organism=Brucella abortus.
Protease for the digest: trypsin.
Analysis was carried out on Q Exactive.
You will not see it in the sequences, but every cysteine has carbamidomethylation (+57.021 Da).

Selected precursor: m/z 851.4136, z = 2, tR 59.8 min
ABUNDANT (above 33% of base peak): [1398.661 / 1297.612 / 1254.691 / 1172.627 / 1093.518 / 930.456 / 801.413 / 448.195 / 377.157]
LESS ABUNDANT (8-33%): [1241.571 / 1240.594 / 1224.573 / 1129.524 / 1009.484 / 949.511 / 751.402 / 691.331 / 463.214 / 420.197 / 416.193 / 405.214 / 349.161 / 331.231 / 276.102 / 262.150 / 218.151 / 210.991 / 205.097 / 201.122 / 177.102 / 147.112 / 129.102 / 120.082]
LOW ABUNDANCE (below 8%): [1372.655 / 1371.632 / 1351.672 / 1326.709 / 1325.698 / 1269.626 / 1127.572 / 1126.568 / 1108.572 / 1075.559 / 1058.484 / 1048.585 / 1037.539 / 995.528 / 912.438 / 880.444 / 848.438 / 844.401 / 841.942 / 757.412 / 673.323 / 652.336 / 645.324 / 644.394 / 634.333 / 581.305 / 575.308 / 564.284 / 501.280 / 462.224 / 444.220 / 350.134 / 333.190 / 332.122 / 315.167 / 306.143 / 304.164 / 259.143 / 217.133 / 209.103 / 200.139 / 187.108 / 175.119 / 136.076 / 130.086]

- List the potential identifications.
  * GFVTGFYEPEIEASR (high)

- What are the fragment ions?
  120.082 = F immonium | 136.076 = Y immonium | 175.119 = y1 | 177.102 = a2 | 201.122 = internal-VT | 205.097 = b2 | 262.150 = y2 | 304.164 = b3 | 306.143 = internal-TGF | 333.190 = y3 | 405.214 = b4 | 444.220 = b5-H2O | 462.224 = y4 | 575.308 = y5 | 691.331 = y12-NH3(2+) | 801.413 = y7 | 912.438 = y8-H2O | 930.456 = y8 | 1093.518 = y9 | 1240.594 = b11 | 1297.612 = y11 | 1398.661 = y12

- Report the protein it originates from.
  peptidoglycan lytic exotransglycosylase (BruAb1_2050, Q57AI3), residues 97 to 111.